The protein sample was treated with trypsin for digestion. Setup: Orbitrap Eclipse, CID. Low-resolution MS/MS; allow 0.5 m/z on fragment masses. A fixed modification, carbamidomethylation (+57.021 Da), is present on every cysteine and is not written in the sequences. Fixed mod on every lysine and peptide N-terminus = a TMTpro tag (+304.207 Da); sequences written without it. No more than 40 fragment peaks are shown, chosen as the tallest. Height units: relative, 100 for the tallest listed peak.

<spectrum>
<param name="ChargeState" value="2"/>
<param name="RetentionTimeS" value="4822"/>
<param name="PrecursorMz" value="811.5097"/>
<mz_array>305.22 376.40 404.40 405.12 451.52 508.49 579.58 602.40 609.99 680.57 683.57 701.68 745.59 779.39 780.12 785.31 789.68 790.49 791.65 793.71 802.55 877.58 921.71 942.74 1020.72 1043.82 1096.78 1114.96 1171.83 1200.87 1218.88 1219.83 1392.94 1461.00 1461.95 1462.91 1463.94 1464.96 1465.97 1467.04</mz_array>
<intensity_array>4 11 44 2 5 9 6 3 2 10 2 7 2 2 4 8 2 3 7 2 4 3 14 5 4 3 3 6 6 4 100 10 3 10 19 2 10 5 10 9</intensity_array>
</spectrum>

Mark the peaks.
- a1+, 376.40
- b1+, 404.40
- y5++, 405.12
- y1+, 451.52
- y2+, 508.49
- y3+, 579.58
- b3+, 602.40
- y4+, 680.57
- b4-H2O+, 683.57
- b4+, 701.68
- y5-H2O+, 790.49
- y5-NH3+, 791.65
- parent-H2O++, 802.55
- y6+, 921.71
- b6+, 942.74
- y7+, 1020.72
- b7+, 1043.82
- b8-H2O+, 1096.78
- b8+, 1114.96
- b9+, 1171.83
- y9-H2O+, 1200.87
- y9+, 1218.88
- y9+ 13C, 1219.83

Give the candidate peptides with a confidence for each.
VPTVLQTAGK
Confidence in the match: 99%
Other contenders: none found

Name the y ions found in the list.
y1, y2, y3, y4, y5, y6, y7 and y9.

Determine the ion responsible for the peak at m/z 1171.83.
That peak, m/z 1171.83, is b9+: the first 9 residues (VPTVLQTAG), charge 1+.

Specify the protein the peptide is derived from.
Retinol-binding protein 3 (Rbp3, P49194), residues 935 to 944.